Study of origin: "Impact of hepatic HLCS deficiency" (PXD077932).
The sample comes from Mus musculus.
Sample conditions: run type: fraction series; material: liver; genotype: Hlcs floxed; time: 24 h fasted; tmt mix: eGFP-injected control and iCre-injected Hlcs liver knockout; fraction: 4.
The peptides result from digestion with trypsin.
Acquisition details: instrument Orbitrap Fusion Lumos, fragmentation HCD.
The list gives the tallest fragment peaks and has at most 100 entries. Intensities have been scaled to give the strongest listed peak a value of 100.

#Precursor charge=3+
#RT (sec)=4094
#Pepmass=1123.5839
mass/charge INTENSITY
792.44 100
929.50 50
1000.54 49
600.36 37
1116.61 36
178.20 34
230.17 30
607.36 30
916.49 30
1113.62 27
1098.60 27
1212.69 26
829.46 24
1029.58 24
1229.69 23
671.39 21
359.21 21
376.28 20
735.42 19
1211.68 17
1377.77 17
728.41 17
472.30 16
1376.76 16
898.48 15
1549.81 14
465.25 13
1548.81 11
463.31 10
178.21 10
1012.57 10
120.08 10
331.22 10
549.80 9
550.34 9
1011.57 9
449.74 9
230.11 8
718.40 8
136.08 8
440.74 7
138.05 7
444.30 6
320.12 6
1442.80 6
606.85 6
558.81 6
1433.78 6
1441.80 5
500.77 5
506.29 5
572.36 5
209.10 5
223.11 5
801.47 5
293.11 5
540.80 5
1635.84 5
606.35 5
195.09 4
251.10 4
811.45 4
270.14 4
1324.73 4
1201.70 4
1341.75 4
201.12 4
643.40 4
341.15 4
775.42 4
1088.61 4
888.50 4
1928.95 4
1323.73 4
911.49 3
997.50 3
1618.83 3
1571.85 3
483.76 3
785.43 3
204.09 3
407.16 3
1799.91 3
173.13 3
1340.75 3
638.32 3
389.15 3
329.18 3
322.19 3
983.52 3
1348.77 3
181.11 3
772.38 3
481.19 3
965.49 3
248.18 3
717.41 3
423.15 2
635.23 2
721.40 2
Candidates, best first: {"[TMT6plex]-ELQAGTSLSLFGDSYETQVIAHGQGSSK[TMT6plex]": "99%"}
Calculated monoisotopic mass: 3367.7302 Da | Error: -0.1 ppm | Intensity explained: 87% | Bond coverage: 26 of 27 | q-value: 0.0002 | Residues the ladder does not order: Y15-E16
Fragment matches: immonium F at 120.08, immonium Y at 136.08, internal-SL-CO at 173.13, internal-AH-CO at 181.11, internal-HG at 195.09, internal-SL at 201.12, internal-AH at 209.10, internal-SY-CO at 223.11, internal-TQ at 230.11, cleaved tag at 230.17, internal-SY at 251.10, internal-YE at 293.11, internal-FGD at 320.12, internal-IAH at 322.19, internal-TQV at 329.18, a1 at 331.22, b1 at 359.21, y1 at 376.28, internal-FGDS at 407.16, internal-GDSY at 423.15, a2 at 444.30, y2 at 463.31, y7++ at 465.25, b2 at 472.30, internal-SYET at 481.19, y8++ at 500.77, y3 at 550.34, a3 at 572.36, b3 at 600.36, y10++ at 606.85, y4 at 607.36, a4 at 643.40, b4 at 671.39, y5-H2O at 717.41, y5-NH3 at 718.40, y12++ at 721.40, b5 at 728.41, y5 at 735.42, y6-NH3 at 775.42, y6 at 792.44, a6 at 801.47, b6-H2O at 811.45, b6 at 829.46, a7 at 888.50, b7-H2O at 898.48, y7-H2O at 911.49, b7 at 916.49, y7 at 929.50, y8-NH3 at 983.52, y8 at 1000.54, b8-H2O at 1011.57, b8-H2O isotope at 1012.57, b8 at 1029.58, a9 at 1088.61, b9-H2O at 1098.60, y9 at 1113.62, b9 at 1116.61, a10 at 1201.70, b10-H2O at 1211.68, y10 at 1212.69, b10 at 1229.69, y11-NH3 at 1323.73, y11-NH3 isotope at 1324.73, y11 at 1340.75, y11 isotope at 1341.75, a11 at 1348.77, b11 at 1376.76, b11 isotope at 1377.77, b12 at 1433.78, y12 at 1441.80, y12 isotope at 1442.80, b13 at 1548.81, b13 isotope at 1549.81, b14 at 1635.84